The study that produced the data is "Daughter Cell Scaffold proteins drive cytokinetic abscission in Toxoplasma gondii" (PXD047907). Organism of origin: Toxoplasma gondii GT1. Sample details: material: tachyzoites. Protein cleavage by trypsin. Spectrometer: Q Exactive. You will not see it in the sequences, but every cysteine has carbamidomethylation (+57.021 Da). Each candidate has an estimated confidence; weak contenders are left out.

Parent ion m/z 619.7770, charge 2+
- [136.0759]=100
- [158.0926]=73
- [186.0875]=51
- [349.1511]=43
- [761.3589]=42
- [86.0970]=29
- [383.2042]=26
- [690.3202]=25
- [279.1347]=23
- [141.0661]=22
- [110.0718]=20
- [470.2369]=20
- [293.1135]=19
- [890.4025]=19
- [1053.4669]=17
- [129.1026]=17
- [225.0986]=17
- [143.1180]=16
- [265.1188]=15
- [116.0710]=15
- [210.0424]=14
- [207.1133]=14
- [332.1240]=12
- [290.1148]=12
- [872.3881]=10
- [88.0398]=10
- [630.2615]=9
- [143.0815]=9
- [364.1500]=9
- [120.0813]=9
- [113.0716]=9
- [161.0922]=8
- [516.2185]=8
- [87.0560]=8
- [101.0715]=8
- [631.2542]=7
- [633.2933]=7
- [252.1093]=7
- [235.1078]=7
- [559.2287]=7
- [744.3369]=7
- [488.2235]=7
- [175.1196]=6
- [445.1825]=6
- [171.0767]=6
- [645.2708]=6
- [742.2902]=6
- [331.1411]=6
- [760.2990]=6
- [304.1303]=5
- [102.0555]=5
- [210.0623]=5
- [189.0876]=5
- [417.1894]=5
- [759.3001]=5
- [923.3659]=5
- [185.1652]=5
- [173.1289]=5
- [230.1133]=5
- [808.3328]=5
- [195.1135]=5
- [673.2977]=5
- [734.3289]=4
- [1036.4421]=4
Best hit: NAYEAGYSHNL 0.99
Modified residues: none
Calculated monoisotopic mass: 1237.5364 Da
Precursor mass error: +2.5 ppm
Intensity explained: 67%
Cleavages seen: 6 of 10
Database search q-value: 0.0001
Measured neutral mass: 1237.539 Da
Stretches of unproven order: N1-A2, G6-Y7, H9-L11
Peaks accounted for: 86.0970 [immonium L/I] | 87.0560 [a1] | 102.0555 [immonium E] | 110.0718 [immonium H] | 136.0759 [immonium Y] | 158.0926 [a2] | 186.0875 [b2] | 207.1133 [internal AY-CO] | 225.0986 [internal SH] | 235.1078 [internal AY] | 252.1093 [internal HN] | 265.1188 [internal YE-CO] | 293.1135 [internal YE] | 331.1411 [b3-H2O] | 332.1240 [b3-NH3] | 349.1511 [b3] | 364.1500 [internal AYE] | 383.2042 [y3] | 445.1825 [internal GYSH] | 470.2369 [y4] | 673.2977 [y6-NH3] | 690.3202 [y6] | 744.3369 [y7-NH3] | 761.3589 [y7] | 872.3881 [y8-H2O] | 890.4025 [y8] | 1036.4421 [y9-NH3] | 1053.4669 [y9]